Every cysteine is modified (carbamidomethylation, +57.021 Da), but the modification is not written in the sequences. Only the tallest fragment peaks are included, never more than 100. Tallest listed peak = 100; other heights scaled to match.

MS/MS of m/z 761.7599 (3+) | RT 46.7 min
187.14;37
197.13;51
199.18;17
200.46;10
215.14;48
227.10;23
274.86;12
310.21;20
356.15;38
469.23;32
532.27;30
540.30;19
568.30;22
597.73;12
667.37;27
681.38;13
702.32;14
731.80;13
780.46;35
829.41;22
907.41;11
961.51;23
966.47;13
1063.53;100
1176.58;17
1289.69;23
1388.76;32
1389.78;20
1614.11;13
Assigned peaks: y8 = 1063.53; b2-H2O = 197.13; b2 = 215.14; internal PEE = 356.15; a2 = 187.14; y11 = 1388.76; internal IPEE = 469.23; y8(2+) = 532.27; internal PEELVV = 667.37; internal PE = 227.10; y10 = 1289.69; internal PEELV = 568.30; y6 = 829.41; b3-H2O = 310.21; y7 = 966.47
Proposed peptide: ITIPEELVVLIPHIEYNYK (high)
Error: +0.7 ppm
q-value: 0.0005
Residues the ladder does not order: I1-T2, I3-V8, I14-K19

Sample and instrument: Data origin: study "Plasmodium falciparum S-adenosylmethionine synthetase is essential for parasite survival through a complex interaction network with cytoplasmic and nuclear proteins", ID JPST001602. Sample details: organism: Plasmodium falciparum; strain: NF54; extract: streptavidin pull-down of biotinylated proteins; method: nanoLC-MS/MS Orbitrap Exploris 480 DDA positive mode. Digested with trypsin. The peptide ions were fragmented by HCD.